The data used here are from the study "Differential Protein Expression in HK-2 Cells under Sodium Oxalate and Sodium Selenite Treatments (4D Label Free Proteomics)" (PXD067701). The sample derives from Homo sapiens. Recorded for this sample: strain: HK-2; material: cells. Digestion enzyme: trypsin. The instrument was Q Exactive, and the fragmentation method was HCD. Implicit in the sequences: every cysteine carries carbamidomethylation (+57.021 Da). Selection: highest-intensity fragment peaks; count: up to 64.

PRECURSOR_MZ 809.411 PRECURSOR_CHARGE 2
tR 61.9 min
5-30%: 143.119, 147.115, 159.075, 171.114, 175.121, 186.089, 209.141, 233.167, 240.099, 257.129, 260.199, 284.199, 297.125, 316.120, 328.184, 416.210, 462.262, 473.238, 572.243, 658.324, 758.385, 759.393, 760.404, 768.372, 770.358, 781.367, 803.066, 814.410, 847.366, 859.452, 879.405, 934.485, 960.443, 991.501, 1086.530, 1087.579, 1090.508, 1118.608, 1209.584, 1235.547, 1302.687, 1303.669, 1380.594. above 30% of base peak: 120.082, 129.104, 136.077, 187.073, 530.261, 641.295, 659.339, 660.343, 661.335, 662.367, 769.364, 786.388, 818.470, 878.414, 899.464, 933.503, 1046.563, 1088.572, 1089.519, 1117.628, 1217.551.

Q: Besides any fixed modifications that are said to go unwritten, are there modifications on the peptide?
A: None.

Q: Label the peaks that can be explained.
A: 147.115 [y1] | 260.199 [y2] | 462.262 [y4] | 662.367 [y6] | 818.470 [y8] | 933.503 [y9] | 1046.563 [y10] | 1117.628 [y11] | 1302.687 [y13] | 187.073 [b2] | 316.120 [b3] | 572.243 [b6] | 129.104 [y1-H2O] | 159.075 [a2] | 257.129 [GQA internal]

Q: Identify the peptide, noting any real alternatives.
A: DAEGQALDGVSISDLK (prob. 0.99)

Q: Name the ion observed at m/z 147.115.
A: For m/z 147.115, the assignment is y1: the last residue (K), charge 1+.

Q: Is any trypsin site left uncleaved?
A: Zero missed sites.

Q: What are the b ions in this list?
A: b2, b3 and b6.